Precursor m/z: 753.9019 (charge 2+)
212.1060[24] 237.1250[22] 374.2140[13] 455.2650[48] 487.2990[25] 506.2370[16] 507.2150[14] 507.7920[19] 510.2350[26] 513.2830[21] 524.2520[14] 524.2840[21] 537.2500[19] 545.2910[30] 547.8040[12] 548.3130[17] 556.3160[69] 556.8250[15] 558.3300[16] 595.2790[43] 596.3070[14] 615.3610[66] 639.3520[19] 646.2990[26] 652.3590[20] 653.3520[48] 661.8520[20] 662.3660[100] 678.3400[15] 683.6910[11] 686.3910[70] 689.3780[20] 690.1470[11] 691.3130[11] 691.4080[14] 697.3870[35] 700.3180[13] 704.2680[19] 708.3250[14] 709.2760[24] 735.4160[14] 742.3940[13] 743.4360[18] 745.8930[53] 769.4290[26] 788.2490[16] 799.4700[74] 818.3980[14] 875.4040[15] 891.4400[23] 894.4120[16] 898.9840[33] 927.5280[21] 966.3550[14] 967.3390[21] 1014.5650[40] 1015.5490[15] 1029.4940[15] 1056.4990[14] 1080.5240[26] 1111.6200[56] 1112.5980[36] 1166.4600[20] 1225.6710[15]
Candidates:
1. [Acetyl]-AAPNPSQLAGALGAAR: 0.99
Monoisotopic mass: 1505.7950 Da; Bond coverage: 12 of 15; Species: Chlamydomonas reinhardtii
Explained peaks: 374.2140 y4; 487.2990 y5; 558.3300 y6; 615.3610 y7; 686.3910 y8; 799.4700 y9; 927.5280 y10; 1014.5650 y11; 507.7920 y11^2; 1111.6200 y12; 556.3160 y12^2; 1225.6710 y13; 661.8520 y14^2; 697.3870 y15^2; 708.3250 b7; 547.8040 y12-NH3^2; 653.3520 y14-NH3^2; 691.3130 b7-NH3

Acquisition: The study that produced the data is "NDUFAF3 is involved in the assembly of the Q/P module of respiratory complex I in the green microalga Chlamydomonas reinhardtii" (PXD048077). The sample under study is from Chlamydomonas reinhardtii. Experimental condition: material: purified mitochondria; extract: immunoprecipitation eluate. Protease used: trypsin. Analysis was carried out on Q Exactive.